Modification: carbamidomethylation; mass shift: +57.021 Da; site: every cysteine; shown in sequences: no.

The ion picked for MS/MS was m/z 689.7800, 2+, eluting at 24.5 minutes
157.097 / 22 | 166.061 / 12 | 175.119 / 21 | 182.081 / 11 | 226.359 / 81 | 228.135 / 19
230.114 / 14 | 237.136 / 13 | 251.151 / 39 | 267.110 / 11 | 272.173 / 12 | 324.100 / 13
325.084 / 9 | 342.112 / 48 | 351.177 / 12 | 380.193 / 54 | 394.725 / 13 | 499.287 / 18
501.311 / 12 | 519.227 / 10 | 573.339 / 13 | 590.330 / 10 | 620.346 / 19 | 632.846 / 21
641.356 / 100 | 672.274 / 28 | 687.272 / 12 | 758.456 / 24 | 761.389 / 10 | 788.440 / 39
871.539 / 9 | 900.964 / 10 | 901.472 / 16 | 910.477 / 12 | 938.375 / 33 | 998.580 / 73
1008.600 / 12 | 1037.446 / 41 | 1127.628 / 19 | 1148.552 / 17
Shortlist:
* VHNPCTDNVCY (confidence 0.99)
Modified residues: only the fixed ones
Formula: C56H83N17O20S2
Calculated monoisotopic mass: 1377.5442 Da
Mass error: +0.9 ppm
Bond coverage: 5 of 10
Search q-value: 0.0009
Protein match: Signal-induced proliferation-associated 1-like protein 3 (SIPA1L3, O60292)
Species: Homo sapiens
Neutral mass: 1377.545 Da
Specificity: one end was not made by the enzyme
Stretches of unproven order: V1-H2, P4-N8
Labelled peaks:
mz,ion
342.112,y2
1037.446,b9
938.375,b8
237.136,b2
324.100,y2-H2O
351.177,b3
182.081,y1
519.227,b9²⁺

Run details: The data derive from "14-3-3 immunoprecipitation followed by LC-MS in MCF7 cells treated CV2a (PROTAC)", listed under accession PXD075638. Origin (species): Homo sapiens. Conditions of this sample: strain: MCF7; material: cells; extract: pan-14-3-3 immunoprecipitation. Digestion enzyme: trypsin. Mass spectrometer Orbitrap Exploris 480, fragmentation HCD.